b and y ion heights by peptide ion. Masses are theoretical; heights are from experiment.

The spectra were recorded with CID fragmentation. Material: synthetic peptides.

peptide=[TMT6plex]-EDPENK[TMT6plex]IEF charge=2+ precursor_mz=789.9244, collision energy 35
[
440.260 (0.020) <y5^2>
474.240 (0.530) <b2>
553.308 (0.050) <y7^2>
571.292 (0.030) <b3>
586.322 (0.380) <b6^2>
642.864 (0.590) <b7^2>
700.335 (0.180) <b4>
707.385 (1.000) <b8^2>
765.471 (0.080) <y4>
814.378 (0.060) <b5>
879.514 (0.220) <y5>
1008.556 (0.020) <y6>
1105.609 (0.840) <y7>
]

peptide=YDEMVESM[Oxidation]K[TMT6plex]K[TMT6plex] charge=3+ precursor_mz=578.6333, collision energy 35
[
279.098 (0.070) <b2>
367.270 (0.100) <y2^2>
376.276 (0.180) <y1>
408.140 (0.110) <b3>
440.788 (0.080) <y3^2>
484.304 (0.380) <y4^2>
539.181 (0.100) <b4>
548.825 (1.000) <y5^2>
598.360 (0.510) <y6^2>
638.249 (0.100) <b5>
663.880 (0.270) <y7^2>
679.812 (0.150) <b9^2>
728.401 (0.280) <y8^2>
767.292 (0.060) <b6>
785.915 (0.060) <y9^2>
854.324 (0.010) <b7>
1001.359 (0.030) <b8>
]

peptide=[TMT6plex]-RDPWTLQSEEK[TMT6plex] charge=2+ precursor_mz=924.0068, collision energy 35
[
376.276 (0.110) <y1>
386.271 (0.090) <b1>
501.298 (0.500) <b2>
505.318 (0.140) <y2>
634.361 (0.030) <y3>
671.851 (0.020) <b9^2>
721.393 (0.110) <y4>
736.373 (0.040) <b10^2>
784.430 (0.050) <b4>
849.452 (0.070) <y5>
885.478 (0.040) <b5>
962.536 (0.080) <y6>
998.562 (0.050) <b6>
1063.583 (0.080) <y7>
1126.621 (0.050) <b7>
1213.653 (0.010) <b8>
1249.663 (0.020) <y8>
1342.695 (0.150) <b9>
1346.715 (1.000) <y9>
1461.742 (0.110) <y10>
1471.738 (0.120) <b10>
]

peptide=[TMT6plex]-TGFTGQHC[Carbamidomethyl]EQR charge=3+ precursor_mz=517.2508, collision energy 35
[
175.119 (0.070) <y1>
216.614 (0.010) <y3^2>
296.629 (0.010) <y4^2>
303.178 (0.680) <y2>
331.218 (0.040) <b1>
365.158 (0.640) <y5^2>
388.239 (0.120) <b2>
429.188 (0.040) <y6^2>
432.220 (0.220) <y3>
457.698 (0.230) <y7^2>
479.751 (0.410) <b7^2>
508.222 (0.380) <y8^2>
535.308 (0.260) <b3>
559.766 (0.280) <b8^2>
581.757 (0.010) <y9^2>
592.251 (1.000) <y4>
610.267 (0.150) <y10^2>
624.287 (0.910) <b9^2>
636.355 (0.280) <b4>
688.317 (0.250) <b10^2>
693.377 (0.240) <b5>
729.310 (0.580) <y5>
821.435 (0.700) <b6>
857.368 (0.020) <y6>
914.390 (0.040) <y7>
958.494 (0.040) <b7>
]

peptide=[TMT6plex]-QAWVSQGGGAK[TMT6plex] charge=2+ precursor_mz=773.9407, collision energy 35
[
358.229 (0.359) <b1>
373.722 (0.011) <y6^2>
376.276 (0.413) <y1>
429.266 (0.359) <b2>
447.313 (0.087) <y2>
466.772 (0.022) <y8^2>
504.334 (0.087) <y3>
561.356 (0.174) <y4>
615.345 (0.652) <b3>
618.377 (0.478) <y5>
714.414 (0.652) <b4>
746.436 (0.315) <y6>
801.446 (0.163) <b5>
833.468 (1.000) <y7>
929.504 (0.196) <b6>
932.536 (0.576) <y8>
986.526 (0.087) <b7>
1043.547 (0.087) <b8>
1100.569 (0.098) <b9>
1118.616 (0.380) <y9>
1171.606 (0.174) <b10>
1189.653 (0.489) <y10>
]

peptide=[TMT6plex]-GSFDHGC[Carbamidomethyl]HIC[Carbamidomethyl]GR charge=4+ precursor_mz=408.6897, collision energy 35
[
175.119 (0.040) <y1>
214.776 (0.020) <y5^3>
232.140 (0.080) <y2>
253.131 (0.240) <y4^2>
287.192 (0.030) <b1>
321.661 (0.060) <y5^2>
332.813 (0.390) <y8^3>
371.156 (0.120) <y9^3>
374.224 (0.070) <b2>
376.501 (0.230) <b8^3>
387.193 (1.000) <b5^2>
392.171 (0.610) <y3>
401.676 (0.120) <y6^2>
414.196 (0.010) <b9^3>
415.703 (0.040) <b6^2>
430.187 (0.250) <y7^2>
449.189 (0.020) <y11^3>
467.539 (0.030) <b10^3>
486.547 (0.050) <b11^3>
495.719 (0.060) <b7^2>
498.716 (0.150) <y8^2>
505.255 (0.230) <y4>
521.292 (0.100) <b3>
556.230 (0.080) <y9^2>
564.248 (0.440) <b8^2>
636.319 (0.220) <b4>
642.314 (0.020) <y5>
773.378 (0.010) <b5>
]

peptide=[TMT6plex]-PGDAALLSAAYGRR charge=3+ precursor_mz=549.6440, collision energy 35
[
175.119 (0.177) <y1>
276.156 (0.059) <y4^2>
311.675 (0.059) <y5^2>
331.220 (0.039) <y2>
347.193 (0.059) <y6^2>
384.244 (0.039) <b2>
388.242 (0.098) <y3>
390.709 (0.157) <y7^2>
447.251 (0.098) <y8^2>
499.271 (0.667) <b3>
539.312 (0.177) <y10^2>
570.308 (0.235) <b4>
574.830 (0.745) <y11^2>
622.342 (0.255) <y5>
632.344 (0.177) <y12^2>
641.346 (0.745) <b5>
660.855 (0.157) <y13^2>
693.379 (0.177) <y6>
736.907 (1.000) <b13^2>
754.430 (0.745) <b6>
780.411 (0.157) <y7>
867.514 (0.137) <b7>
893.495 (0.039) <y8>
954.546 (0.039) <b8>
1096.620 (0.039) <b10>
]

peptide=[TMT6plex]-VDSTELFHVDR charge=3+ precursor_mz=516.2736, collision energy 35
[
175.119 (0.240) <y1>
263.640 (0.630) <y4^2>
290.146 (0.130) <y2>
329.239 (0.050) <b1>
337.174 (0.370) <y5^2>
389.214 (0.660) <y3>
393.716 (0.300) <y6^2>
444.266 (0.220) <b2>
458.238 (0.060) <y7^2>
508.762 (0.040) <y8^2>
526.273 (1.000) <y4>
531.298 (0.070) <b3>
552.278 (0.160) <y9^2>
579.803 (0.390) <b8^2>
609.791 (0.050) <y10^2>
629.337 (0.130) <b9^2>
632.345 (0.200) <b4>
673.342 (0.880) <y5>
686.851 (0.550) <b10^2>
761.388 (0.970) <b5>
786.426 (0.170) <y6>
874.472 (0.580) <b6>
915.468 (0.020) <y7>
1021.540 (0.290) <b7>
]

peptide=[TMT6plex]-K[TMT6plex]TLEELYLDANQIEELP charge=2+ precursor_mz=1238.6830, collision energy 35
[
587.428 (0.020) <b1>
724.942 (0.030) <b8^2>
728.383 (0.020) <y6>
782.455 (0.070) <b9^2>
801.560 (0.020) <b3>
817.974 (0.050) <b10^2>
874.995 (0.050) <b11^2>
930.602 (0.040) <b4>
939.025 (0.270) <b12^2>
995.567 (0.170) <b13^2>
1028.490 (0.030) <y9>
1059.645 (0.070) <b5>
1124.609 (0.780) <b15^2>
1172.729 (0.110) <b6>
1181.151 (1.000) <b16^2>
1335.792 (0.040) <b7>
1448.876 (0.030) <b8>
1563.903 (0.050) <b9>
1634.941 (0.020) <b10>
]